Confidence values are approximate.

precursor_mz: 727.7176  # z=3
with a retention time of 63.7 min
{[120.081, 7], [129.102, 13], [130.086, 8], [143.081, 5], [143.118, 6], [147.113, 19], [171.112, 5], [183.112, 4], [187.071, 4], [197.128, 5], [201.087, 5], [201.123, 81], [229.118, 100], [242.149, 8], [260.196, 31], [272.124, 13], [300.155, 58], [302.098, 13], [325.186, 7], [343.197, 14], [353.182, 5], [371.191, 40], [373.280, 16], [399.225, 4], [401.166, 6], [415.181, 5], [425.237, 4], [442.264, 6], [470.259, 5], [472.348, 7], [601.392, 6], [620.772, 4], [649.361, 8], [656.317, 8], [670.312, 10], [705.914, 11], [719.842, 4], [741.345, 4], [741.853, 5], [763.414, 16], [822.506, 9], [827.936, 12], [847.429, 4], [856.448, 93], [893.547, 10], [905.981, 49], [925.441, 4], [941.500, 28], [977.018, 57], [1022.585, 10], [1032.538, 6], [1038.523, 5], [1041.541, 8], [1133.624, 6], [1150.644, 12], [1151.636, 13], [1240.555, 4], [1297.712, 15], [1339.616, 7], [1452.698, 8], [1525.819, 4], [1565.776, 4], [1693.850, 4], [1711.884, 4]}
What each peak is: y12 = 1525.819; y12 2+ = 763.414; y13 2+ +E = 827.936; y14 2+ +R = 905.981; y15 2+ +A = 941.500; y16 2+ +A = 977.018; y17 2+ +E = 1041.541; b2 +VE = 229.118; b3 +A = 300.155; b4 +A = 371.191; y17-H2O 2+ = 1032.538; b4-H2O = 353.182; a2 = 201.123; a4 = 343.197; AA internal = 143.081; EA internal = 201.087; EAA internal = 272.124; immonium F = 120.081
Proposed peptide: VEAAREEPFKFRGVYVQR
Confidence in the match: 0.90
Chemical formula: C99H153N29O27
Theoretical neutral mass: 2180.1491 Da
Explained intensity: 53%
Bond coverage: 6 of 17
Precursor neutral mass: 2180.131 Da
Order taken from the database: E7-R18

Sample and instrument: This one is from Homo sapiens. Fragment ions were generated by HCD.